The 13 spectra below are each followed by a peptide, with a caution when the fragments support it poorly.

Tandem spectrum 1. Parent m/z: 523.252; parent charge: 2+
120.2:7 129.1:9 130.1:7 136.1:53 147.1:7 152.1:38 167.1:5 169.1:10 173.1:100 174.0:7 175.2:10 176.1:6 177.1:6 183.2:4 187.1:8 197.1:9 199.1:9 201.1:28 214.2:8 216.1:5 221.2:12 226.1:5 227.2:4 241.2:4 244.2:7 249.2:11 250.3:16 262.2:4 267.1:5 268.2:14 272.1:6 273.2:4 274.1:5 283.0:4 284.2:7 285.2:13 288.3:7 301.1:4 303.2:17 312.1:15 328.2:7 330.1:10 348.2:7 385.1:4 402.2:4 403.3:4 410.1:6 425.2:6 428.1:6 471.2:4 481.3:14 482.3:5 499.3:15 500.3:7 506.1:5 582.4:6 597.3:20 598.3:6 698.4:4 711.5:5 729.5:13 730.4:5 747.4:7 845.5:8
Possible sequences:
  SIFTPVSS[Phospho]K: moderate
  SIFTPVS[Phospho]SK: very weak
Measured neutral mass: 1044.489 Da
Peak identities for the leading candidate:
y1	147.1
y5	597.3
y6	698.4
y7	845.5
b2	201.1
b3	348.2
y1-H2O	129.1
y2-H3PO4	216.1
y3-H3PO4	303.2
y4-H3PO4	402.2
y5-H3PO4	499.3
y5-H3PO4^2	250.3
y7-H3PO4	747.4
b2-H2O	183.2
b3-H2O	330.1
a2	173.1
immonium F	120.2
y5 13C	598.3

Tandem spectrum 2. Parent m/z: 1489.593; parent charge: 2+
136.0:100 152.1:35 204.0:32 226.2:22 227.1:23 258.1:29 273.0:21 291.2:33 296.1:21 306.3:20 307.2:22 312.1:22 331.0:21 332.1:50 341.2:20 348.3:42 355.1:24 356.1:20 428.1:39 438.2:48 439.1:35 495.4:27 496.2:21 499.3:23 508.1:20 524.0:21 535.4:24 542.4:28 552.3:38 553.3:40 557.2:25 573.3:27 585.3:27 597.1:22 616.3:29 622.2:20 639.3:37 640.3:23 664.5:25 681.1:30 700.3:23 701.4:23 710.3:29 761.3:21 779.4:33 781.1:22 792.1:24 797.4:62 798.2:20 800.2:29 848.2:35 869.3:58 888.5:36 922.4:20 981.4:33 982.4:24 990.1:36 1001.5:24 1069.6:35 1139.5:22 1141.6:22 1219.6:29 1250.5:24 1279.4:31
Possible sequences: unassigned
Measured neutral mass: 2977.171 Da

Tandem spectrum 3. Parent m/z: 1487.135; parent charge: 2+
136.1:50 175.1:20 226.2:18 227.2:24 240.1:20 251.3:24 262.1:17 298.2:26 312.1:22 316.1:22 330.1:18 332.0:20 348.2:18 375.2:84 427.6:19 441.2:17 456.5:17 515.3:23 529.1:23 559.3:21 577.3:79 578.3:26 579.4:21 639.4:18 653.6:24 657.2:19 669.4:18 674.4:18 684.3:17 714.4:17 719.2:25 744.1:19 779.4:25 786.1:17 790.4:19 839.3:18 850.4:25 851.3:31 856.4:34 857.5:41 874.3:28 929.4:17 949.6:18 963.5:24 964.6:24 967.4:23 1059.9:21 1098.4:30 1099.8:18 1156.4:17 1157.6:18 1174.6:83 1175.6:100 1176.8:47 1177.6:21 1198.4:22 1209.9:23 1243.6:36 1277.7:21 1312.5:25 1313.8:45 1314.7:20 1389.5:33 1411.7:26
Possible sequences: not identified
Measured neutral mass: 2972.255 Da

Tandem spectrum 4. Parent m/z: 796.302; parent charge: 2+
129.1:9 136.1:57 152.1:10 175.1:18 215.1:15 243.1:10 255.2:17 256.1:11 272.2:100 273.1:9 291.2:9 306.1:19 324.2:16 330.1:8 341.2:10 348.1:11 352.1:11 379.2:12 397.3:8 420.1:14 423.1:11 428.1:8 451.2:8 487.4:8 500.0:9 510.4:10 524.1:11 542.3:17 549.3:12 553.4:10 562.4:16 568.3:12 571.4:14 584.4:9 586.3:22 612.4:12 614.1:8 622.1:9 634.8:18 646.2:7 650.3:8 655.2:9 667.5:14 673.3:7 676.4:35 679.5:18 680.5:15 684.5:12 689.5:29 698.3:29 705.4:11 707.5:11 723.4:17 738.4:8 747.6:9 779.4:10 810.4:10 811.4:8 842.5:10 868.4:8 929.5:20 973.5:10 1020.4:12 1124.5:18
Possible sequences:
  AGGS[Phospho]PASYHGSTS[Phospho]PR: weak
  AGGSPAS[Phospho]YHGSTS[Phospho]PR: very weak
Measured neutral mass: 1590.589 Da
Peak identities for the leading candidate:
y1	175.1
y2	272.2
y6	684.5
b2	129.1
y3-H3PO4	341.2
y6-H3PO4	586.3
y7-H3PO4	723.4
y9-H3PO4	973.5
y9-H3PO4^2	487.4
y10-H2O	1124.5
b5-H3PO4	352.1
b6-H3PO4	423.1
b8-H3PO4	673.3
b9-H3PO4	810.4
b4-H3PO4 or y2-NH3	255.2
p-H3PO4^2	747.6
immonium Y	136.1

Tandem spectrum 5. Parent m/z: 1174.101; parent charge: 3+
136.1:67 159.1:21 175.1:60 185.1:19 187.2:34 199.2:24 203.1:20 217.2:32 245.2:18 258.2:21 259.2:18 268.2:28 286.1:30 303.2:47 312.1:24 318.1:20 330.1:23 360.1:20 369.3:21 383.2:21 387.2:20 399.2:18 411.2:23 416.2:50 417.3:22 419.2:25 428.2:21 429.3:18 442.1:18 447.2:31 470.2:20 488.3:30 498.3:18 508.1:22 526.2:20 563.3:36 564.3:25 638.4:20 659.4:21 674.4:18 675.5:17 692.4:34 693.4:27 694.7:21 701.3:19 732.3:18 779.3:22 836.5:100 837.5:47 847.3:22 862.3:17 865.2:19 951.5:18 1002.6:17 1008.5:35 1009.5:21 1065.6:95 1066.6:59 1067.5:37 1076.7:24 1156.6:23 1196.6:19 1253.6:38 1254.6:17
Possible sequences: none found
Measured neutral mass: 3519.281 Da

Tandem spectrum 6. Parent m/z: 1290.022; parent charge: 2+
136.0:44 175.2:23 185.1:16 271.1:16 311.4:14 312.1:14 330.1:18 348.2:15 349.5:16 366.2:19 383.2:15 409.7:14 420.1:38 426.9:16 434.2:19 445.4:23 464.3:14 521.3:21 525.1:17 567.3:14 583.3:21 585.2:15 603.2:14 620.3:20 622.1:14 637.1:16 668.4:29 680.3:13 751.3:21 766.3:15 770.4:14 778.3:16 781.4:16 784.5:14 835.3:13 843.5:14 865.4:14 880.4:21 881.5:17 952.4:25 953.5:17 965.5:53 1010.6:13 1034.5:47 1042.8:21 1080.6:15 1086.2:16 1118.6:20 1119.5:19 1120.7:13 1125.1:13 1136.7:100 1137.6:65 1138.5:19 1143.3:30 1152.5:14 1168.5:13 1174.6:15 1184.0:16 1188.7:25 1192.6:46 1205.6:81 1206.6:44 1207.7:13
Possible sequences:
  S[Phospho]NSTET[Phospho]LSPAKS[Phospho]PSSSTGSIASSR: strong
Formula: C93H162N29O50P3
Measured neutral mass: 2578.029 Da
Peak identities:
y1	175.2
y4	420.1
y6	620.3
y8	778.3
y9	865.4
y10	952.4
y12	1136.7
y12-H2O	1118.6
y13-H3PO4	1205.6
b3-H3PO4	271.1
y6-NH3 or y13-H3PO4^2	603.2
y10 13C	953.5
y12 13C	1137.6
y13-H3PO4 13C	1206.6

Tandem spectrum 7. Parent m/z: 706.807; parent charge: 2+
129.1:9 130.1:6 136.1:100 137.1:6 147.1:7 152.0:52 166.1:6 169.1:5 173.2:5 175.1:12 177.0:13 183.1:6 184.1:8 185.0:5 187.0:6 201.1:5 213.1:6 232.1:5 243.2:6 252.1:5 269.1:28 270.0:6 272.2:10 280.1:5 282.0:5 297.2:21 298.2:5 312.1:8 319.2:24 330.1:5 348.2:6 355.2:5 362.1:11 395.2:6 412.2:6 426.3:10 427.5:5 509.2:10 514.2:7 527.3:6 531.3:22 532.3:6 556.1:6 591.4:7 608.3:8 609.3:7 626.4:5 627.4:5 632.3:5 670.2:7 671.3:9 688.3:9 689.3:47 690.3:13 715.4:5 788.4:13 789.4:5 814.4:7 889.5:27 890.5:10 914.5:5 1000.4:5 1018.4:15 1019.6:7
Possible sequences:
  NS[Phospho]LETVGTPDSGR: very strong
Formula: C53H90N17O26P
Measured neutral mass: 1411.599 Da
Peak identities:
y1	175.1
y2	232.1
y3	319.2
y5	531.3
y6	632.3
y7	689.3
y8	788.4
y9	889.5
y10	1018.4
b2	282.0
b3	395.2
y5-NH3	514.2
y7-H2O	671.3
y10-H2O	1000.4
b2-H3PO4	184.1
b3-H3PO4	297.2
b4-H3PO4	426.3
b5-H3PO4	527.3
b5-NH3	608.3
b6-H3PO4	626.4
y5 13C	532.3
y7 13C	690.3
y8 13C	789.4
y9 13C	890.5
y10 13C	1019.6

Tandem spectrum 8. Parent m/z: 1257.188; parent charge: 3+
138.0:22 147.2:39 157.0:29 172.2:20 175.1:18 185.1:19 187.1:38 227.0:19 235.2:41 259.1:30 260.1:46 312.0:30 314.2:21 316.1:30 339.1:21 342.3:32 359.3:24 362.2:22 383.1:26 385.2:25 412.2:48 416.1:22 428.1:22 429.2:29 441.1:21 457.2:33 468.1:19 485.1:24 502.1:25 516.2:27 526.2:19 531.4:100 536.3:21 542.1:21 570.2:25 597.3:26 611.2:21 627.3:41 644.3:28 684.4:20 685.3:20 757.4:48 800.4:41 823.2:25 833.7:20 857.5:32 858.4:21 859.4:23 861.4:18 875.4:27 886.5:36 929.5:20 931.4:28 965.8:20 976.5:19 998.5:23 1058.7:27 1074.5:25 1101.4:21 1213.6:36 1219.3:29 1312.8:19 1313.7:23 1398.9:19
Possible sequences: no peptide assigned
Measured neutral mass: 3768.542 Da

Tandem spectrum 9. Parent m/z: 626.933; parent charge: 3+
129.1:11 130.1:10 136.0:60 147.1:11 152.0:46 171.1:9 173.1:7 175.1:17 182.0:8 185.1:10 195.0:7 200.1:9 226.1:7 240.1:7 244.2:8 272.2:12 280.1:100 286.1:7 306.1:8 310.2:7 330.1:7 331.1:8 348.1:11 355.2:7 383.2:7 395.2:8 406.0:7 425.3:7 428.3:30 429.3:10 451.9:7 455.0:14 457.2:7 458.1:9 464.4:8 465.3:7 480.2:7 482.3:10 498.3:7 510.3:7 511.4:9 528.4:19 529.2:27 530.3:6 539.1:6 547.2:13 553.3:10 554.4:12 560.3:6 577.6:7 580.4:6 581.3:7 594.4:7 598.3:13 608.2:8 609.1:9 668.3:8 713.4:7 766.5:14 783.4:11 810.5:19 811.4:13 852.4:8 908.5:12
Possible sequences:
  HGSLSADDSTPDTS[Phospho]PGVR: strong
  HGSLSADDSTPDT[Phospho]SPGVR: very weak
Formula: C72H116N23O34P
Measured neutral mass: 1877.777 Da
Peak identities for the leading candidate:
y1	175.1
y3	331.1
y4	428.3
y7	811.4
y8	908.5
y8^2	455.0
b2	195.0
b4	395.2
b5	482.3
b6	553.3
b7	668.3
b8	783.4
y6-H3PO4	598.3
y7-H3PO4	713.4
y8-H3PO4	810.5
b9-H2O	852.4
y4 13C	429.3

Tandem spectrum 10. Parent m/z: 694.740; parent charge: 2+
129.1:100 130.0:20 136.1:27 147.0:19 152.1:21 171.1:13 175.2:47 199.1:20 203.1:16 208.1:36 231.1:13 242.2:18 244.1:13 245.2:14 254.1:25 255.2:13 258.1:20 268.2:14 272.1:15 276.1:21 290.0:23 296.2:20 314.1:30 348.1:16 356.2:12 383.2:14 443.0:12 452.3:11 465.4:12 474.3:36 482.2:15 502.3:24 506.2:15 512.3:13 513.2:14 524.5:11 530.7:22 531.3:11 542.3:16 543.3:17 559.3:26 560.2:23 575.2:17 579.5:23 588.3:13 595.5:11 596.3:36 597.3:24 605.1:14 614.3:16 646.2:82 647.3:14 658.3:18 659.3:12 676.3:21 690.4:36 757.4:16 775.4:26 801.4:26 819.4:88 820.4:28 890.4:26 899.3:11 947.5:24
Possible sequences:
  DSS[Phospho]EDESGPEEK: strong
  DS[Phospho]SEDESGPEEK: very weak
Formula: C50H78N13O31P
Measured neutral mass: 1387.465 Da
Peak identities for the leading candidate:
y1	147.0
y2	276.1
y4	502.3
y5	559.3
y7	775.4
y8	890.4
b2	203.1
b5	614.3
y1-H2O	129.1
y5-NH3	542.3
y7-H2O	757.4
b3-H3PO4	272.1
b5-H2O	596.3
a2	175.2
p-H3PO4^2	646.2

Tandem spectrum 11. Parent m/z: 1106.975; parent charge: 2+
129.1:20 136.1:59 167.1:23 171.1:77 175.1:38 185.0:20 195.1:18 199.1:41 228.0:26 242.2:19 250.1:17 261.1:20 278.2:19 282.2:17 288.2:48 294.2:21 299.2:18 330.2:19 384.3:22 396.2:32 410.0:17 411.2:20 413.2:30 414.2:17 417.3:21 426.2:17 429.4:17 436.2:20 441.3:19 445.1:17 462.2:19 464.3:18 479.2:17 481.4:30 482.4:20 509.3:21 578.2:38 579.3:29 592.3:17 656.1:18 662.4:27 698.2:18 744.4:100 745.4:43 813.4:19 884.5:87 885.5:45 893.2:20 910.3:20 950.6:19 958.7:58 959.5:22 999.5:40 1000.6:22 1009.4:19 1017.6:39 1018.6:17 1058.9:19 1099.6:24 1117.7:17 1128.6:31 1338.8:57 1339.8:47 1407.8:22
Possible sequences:
  TPPSNLS[Phospho]PIEDAS[Phospho]PTEELR: strong
  TPPS[Phospho]NLSPIEDAS[Phospho]PTEELR: very weak
Formula: C87H143N23O40P2
Measured neutral mass: 2211.935 Da
Peak identities for the leading candidate:
y1	175.1
y2	288.2
y3	417.3
y6	744.4
b2	199.1
y7-H3PO4	813.4
y8-H3PO4	884.5
y9-H3PO4	999.5
y10-H3PO4	1128.6
y12-H3PO4	1338.8
y16-H2O^2	950.6
b3-H2O	278.2
b5-H2O	479.2
b6-H2O	592.3
b10-NH3	1099.6
a2	171.1
y6 13C	745.4
y8-H3PO4 13C	885.5
y9-H3PO4 13C	1000.6
y12-H3PO4 13C	1339.8

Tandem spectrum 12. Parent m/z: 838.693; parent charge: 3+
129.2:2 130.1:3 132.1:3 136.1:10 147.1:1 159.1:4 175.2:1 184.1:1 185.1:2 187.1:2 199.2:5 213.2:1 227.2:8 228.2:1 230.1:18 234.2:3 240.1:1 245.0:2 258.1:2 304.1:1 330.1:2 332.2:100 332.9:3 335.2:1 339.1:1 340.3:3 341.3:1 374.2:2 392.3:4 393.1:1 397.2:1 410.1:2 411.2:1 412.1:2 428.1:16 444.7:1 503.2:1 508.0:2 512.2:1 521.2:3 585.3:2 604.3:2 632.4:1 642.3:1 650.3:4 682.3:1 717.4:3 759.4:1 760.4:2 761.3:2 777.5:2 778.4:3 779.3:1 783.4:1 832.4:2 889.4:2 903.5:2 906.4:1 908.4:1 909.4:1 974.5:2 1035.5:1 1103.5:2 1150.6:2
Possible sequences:
  ILLVDS[Phospho]PGMGDGEDEQQEEGTSK: very strong
Formula: C99H161N26O46PS
Measured neutral mass: 2513.057 Da
Peak identities:
y2	234.2
y4	392.3
y5	521.2
y6	650.3
y7	778.4
b2	227.2
b3	340.3
y1-H2O	129.2
y1-NH3	130.1
y7-NH3	761.3
y8-NH3	889.4
y13-H2O^2	717.4
a2	199.2
y4 13C	393.1
y7 13C	779.3

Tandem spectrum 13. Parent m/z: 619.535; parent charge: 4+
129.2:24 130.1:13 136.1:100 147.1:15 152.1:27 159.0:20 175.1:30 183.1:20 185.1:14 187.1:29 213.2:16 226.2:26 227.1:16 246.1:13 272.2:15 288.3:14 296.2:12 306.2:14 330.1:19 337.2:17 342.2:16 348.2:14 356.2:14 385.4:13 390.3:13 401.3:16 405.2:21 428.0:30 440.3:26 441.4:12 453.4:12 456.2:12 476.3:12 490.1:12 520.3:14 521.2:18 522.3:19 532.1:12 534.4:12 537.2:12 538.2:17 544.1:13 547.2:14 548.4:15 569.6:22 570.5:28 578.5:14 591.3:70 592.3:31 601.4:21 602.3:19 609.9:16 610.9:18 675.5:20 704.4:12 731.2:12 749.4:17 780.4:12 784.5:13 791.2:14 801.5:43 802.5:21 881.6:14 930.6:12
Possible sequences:
  TIRS[Phospho]PYT[Phospho]PDEPKEPIWVMR: weak
  T[Phospho]IRSPYT[Phospho]PDEPKEPIWVMR: very weak
  T[Phospho]IRS[Phospho]PYTPDEPKEPIWVMR: very weak
  TIRS[Phospho]PY[Phospho]TPDEPKEPIWVMR: very weak
Measured neutral mass: 2474.111 Da
Peak identities for the leading candidate:
y1	175.1
y2	306.2
y3	405.2
y4	591.3
y5	704.4
y6	801.5
y7	930.6
y9^2	578.5
b4	538.2
b4-H3PO4	440.3
b4-NH3	521.2
b6-H2O	780.4
a2	187.1
immonium Y	136.1
immonium W	159.0
y4 13C	592.3
y6 13C	802.5

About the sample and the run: The sample was sourced from Mus musculus. The data come from Orbitrap Fusion Lumos. Fragment m/z values are accurate only to about 0.5.